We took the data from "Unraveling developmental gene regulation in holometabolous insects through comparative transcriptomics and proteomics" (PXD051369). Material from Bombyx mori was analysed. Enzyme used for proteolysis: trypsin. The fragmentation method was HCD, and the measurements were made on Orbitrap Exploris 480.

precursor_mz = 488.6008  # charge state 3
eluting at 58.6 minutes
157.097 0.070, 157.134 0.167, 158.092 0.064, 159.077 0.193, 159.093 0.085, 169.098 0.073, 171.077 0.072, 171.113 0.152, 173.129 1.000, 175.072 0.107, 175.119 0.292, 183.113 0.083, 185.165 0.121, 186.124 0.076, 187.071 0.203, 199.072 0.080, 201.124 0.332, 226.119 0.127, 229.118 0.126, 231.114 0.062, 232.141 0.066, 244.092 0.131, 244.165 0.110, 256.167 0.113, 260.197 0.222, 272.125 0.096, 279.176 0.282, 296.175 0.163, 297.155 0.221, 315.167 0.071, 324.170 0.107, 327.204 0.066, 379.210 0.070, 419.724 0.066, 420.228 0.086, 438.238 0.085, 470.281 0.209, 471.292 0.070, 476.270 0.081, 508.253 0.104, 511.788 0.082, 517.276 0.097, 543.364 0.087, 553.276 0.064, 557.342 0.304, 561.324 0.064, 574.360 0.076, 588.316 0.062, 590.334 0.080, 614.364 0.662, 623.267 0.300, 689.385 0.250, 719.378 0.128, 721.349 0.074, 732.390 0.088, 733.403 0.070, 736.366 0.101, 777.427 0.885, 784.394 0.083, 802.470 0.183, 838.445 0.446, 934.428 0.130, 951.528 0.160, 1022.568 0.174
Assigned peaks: y4 = 438.238, y7 = 838.445, y7++ = 419.724, y8 = 951.528, y8++ = 476.270, y9 = 1022.568, y9++ = 511.788, y10++ = 561.324, b2 = 187.071, b3 = 244.092, y4-H2O = 420.228, y6-H2O = 733.403, a2 = 159.077
First choice: ADGVVAISQK(+57.02)FGSK
Confidence: more likely than not